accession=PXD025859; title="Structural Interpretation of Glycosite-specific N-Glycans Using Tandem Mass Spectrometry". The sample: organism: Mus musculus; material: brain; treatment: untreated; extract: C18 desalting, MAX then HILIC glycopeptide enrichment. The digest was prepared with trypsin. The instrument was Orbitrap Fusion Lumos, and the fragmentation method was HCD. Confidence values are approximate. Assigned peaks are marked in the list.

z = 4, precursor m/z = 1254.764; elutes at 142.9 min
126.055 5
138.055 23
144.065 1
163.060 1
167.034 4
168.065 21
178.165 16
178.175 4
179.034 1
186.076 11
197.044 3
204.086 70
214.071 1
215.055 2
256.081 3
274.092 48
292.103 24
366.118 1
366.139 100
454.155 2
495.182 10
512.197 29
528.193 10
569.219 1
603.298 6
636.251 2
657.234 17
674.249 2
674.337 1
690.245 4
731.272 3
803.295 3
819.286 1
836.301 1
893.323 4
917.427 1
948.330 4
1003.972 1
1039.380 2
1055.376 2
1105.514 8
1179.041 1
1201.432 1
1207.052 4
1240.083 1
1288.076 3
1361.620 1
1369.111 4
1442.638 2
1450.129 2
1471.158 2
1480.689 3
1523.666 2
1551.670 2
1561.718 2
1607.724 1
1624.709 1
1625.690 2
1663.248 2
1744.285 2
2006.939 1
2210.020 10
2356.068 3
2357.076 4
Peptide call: not identified